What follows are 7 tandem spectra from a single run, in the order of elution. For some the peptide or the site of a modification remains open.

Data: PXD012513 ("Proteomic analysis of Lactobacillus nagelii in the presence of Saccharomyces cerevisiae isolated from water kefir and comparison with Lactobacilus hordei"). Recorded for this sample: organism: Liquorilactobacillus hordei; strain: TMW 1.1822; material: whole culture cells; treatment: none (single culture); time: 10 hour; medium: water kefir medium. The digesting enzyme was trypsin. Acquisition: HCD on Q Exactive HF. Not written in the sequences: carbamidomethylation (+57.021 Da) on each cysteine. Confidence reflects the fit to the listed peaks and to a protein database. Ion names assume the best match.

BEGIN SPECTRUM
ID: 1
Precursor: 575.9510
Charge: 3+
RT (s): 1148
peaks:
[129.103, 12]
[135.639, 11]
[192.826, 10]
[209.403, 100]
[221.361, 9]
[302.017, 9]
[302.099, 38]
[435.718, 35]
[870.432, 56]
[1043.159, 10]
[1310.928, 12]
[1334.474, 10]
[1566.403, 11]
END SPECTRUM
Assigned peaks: 870.43 -> y8, 435.72 -> y8(2+), 129.10 -> b2(2+)
Sequence: KKDSNGPEPSANQPEK
Reliability: about even, 60%
Runners-up: anything else, about even, 40%
Precursor neutral mass: 1724.831 Da

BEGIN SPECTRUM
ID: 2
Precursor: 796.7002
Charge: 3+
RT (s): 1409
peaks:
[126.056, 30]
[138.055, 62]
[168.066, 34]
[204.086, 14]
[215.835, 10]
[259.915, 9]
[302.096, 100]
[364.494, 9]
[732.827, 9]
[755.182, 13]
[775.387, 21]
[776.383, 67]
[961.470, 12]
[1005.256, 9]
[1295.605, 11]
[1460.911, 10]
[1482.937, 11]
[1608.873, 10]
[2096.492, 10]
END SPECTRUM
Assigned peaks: no assignments
Sequence: unknown
Precursor neutral mass: 2387.079 Da

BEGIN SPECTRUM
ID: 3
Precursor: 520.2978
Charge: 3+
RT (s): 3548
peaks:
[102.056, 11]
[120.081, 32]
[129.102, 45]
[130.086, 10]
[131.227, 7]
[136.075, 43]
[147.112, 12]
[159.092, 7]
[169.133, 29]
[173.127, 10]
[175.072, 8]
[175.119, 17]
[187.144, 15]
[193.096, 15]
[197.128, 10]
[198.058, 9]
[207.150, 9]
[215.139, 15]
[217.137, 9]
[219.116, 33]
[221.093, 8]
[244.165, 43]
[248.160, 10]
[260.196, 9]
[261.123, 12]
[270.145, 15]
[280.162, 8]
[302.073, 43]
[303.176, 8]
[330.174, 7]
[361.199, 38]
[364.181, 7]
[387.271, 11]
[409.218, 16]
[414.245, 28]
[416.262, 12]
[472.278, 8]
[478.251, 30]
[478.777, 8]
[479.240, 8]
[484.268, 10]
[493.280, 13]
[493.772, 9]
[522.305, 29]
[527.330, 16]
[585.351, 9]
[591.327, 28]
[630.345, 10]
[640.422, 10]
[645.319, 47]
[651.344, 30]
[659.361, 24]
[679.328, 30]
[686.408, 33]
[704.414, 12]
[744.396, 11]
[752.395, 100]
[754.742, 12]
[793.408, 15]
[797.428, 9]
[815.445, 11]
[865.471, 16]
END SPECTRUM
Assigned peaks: 175.12 -> y1, 478.25 -> y4, 591.33 -> y5, 704.41 -> y6, 659.36 -> b6, 330.17 -> b6(2+), 414.25 -> y4-CH4SO, 527.33 -> y5-CH4SO
Sequence: IKAAQM(+15.99)PVLLVGM(+15.99)R
Reliability: about even, 45%
Runners-up: anything else, about even, 55%
Precursor neutral mass: 1557.872 Da
Probable second peptide in the scan: SSITEIYAR [z=2] - 175.07 -> b2, 409.22 -> y3, 522.31 -> y4, 651.34 -> y5, 752.40 -> y6

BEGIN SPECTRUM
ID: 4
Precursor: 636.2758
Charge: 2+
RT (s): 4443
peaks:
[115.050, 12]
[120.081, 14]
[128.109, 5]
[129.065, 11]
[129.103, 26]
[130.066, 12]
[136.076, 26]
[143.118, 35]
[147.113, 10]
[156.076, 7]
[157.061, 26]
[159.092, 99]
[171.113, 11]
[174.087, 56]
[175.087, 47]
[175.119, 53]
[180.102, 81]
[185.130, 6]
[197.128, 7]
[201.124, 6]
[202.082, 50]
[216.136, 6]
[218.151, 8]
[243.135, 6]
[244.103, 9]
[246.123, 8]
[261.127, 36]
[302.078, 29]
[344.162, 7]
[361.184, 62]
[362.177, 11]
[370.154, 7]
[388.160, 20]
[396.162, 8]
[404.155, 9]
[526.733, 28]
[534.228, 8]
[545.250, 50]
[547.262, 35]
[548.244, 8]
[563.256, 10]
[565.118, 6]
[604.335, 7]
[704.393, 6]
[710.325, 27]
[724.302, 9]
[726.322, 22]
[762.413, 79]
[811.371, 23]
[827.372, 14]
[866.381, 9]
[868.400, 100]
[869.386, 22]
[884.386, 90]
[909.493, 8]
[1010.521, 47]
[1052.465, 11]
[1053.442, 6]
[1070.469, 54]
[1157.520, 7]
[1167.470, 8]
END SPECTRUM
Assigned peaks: no assignments
Sequence: unidentified
Precursor neutral mass: 1270.537 Da

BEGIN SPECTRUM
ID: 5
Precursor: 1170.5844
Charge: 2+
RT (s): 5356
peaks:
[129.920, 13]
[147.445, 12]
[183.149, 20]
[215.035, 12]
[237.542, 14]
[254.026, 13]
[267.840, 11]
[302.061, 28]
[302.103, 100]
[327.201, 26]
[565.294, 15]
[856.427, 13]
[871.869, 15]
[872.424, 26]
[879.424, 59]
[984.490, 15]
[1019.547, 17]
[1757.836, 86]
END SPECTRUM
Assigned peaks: no assignments
Sequence: unassigned
Precursor neutral mass: 2339.154 Da

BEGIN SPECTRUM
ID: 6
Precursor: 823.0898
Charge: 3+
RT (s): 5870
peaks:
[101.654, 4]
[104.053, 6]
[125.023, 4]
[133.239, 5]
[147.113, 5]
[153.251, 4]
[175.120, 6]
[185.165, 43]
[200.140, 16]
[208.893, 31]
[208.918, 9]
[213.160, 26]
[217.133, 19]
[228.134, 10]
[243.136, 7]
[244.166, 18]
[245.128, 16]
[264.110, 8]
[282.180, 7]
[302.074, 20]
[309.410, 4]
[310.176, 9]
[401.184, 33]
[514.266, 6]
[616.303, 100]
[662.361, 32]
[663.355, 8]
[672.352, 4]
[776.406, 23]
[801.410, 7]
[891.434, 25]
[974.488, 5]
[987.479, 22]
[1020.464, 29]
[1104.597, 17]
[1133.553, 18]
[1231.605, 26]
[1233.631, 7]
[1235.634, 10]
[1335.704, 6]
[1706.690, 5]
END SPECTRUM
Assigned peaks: 175.12 -> y1, 662.36 -> y6, 776.41 -> y7, 891.43 -> y8, 1020.46 -> y9, 1133.55 -> y10, 1104.60 -> b10, 1235.63 -> b11, 282.18 -> b3-H2O, 228.13 -> int. GAV, 104.05 -> imm. M
Sequence: LSVLADKYDVMVLEDNPYGAVR
Reliability: highly likely, 90%
Runners-up: none close
Modified residues: none
Molecular formula: C110H175N27O35S
Backbone bonds with an ion: 8 of 21
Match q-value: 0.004
Precursor neutral mass: 2466.248 Da

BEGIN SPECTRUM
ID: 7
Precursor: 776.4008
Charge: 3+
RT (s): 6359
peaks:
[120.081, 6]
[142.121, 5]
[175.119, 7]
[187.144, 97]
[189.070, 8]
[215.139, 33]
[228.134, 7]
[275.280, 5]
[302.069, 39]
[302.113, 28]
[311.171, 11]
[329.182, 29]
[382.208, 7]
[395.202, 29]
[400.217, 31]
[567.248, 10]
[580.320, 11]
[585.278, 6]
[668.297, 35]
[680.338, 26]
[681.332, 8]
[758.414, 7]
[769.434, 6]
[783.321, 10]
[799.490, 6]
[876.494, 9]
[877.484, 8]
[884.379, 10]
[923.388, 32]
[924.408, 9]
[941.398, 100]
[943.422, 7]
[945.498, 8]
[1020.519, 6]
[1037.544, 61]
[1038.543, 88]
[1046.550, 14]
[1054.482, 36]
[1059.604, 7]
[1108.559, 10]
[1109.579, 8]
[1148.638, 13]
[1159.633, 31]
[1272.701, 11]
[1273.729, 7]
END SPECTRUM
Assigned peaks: no assignments
Sequence: unknown
Precursor neutral mass: 2326.181 Da